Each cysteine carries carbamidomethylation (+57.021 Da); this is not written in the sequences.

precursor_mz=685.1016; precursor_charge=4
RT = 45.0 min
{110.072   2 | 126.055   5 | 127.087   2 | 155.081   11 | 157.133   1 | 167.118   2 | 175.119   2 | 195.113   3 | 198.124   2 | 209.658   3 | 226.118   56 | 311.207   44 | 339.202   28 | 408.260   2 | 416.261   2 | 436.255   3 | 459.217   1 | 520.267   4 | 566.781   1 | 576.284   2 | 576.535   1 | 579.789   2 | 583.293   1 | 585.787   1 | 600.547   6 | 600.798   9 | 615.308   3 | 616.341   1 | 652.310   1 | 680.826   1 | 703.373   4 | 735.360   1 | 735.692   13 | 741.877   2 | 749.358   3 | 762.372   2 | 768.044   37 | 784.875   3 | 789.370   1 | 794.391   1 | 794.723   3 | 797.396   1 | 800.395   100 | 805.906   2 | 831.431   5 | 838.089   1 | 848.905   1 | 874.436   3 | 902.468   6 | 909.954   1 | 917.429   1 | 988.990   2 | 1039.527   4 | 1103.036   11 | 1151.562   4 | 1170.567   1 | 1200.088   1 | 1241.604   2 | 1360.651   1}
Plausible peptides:
* PGAIPPPMSAAHQLQAMHAQSAELQR (prob. 99%)
PTMs: none
Chemical formula: C117H189N37O35S2
Monoisotopic mass: 2736.3588 Da
Mass error: +6.7 ppm
Peaks accounted for: y1 (175.119), y3 (416.261), y5 (616.341), y6 (703.373), y7 (831.431), y8 (902.468), y9 (1039.527), y9(2+) (520.267), y10 (1170.567), y10(2+) (585.787), y11 (1241.604), y13(2+) (741.877), y14(2+) (805.906), y15(2+) (874.436), y15(3+) (583.293), y16(2+) (909.954), y18(2+) (988.990), y20(2+) (1103.036), y20(3+) (735.692), y21(2+) (1151.562), y21(3+) (768.044), y22(2+) (1200.088), y22(3+) (800.395), y23(3+) (838.089), b2 (155.081), b3 (226.118), b4 (339.202), b5 (436.255), y14-17(2+) (797.396), a2 (127.087), a3 (198.124), a4 (311.207), a5 (408.260), int. PP-28 (167.118), int. PP (195.113), imm. H (110.072)

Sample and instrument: organism=Homo sapiens. Recorded for this sample: strain: U2OS; material: cells; extract: SUMO-modified peptides enriched; method: Q Exactive HF, fractionated; fraction: fraction 5. Note that fragmentation was by HCD.